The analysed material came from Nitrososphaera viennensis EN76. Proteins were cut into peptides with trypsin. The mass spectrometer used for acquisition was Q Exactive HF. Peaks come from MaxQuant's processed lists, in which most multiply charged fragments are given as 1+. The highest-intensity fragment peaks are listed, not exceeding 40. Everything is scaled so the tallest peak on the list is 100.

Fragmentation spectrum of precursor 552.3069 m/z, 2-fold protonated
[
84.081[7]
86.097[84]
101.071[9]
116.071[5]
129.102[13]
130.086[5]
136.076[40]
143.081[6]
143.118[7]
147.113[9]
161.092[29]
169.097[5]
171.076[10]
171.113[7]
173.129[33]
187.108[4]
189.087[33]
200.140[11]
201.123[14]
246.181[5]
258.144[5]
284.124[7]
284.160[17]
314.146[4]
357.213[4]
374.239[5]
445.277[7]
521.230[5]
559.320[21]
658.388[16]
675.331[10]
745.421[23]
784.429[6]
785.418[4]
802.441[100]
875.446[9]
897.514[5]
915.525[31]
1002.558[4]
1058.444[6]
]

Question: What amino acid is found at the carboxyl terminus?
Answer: K (lysine).

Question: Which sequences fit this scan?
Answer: TSLGSVNAQVK (firm, 99%)

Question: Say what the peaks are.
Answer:
- y8+, 802.441
- Imm-L/I, 86.097
- b2+, 189.087
- internal-SL-CO, 173.129
- y9+, 915.525
- a2+, 161.092
- y7+, 745.421
- y5+, 559.320
- b3-H2O+, 284.160
- y6+, 658.388
- internal-SL, 201.123
- y1-H2O+, 129.102
- b2-H2O+, 171.076
- Imm-Q, 101.071
- y1+, 147.113
- internal-LG-CO, 143.118
- y4+, 445.277
- internal-LG, 171.113
- Imm-K-NH3, 84.081
- y8-H2O+, 784.429
- y2+, 246.181
- y9-H2O+, 897.514
- internal-SV-H2O, 169.097
- y3+, 374.239
- internal-SLG, 258.144
- y1-NH3+, 130.086
- internal-NAQ, 314.146
- y10+, 1002.558
- y3-NH3+, 357.213
- y8-NH3+, 785.418
- internal-SV, 187.108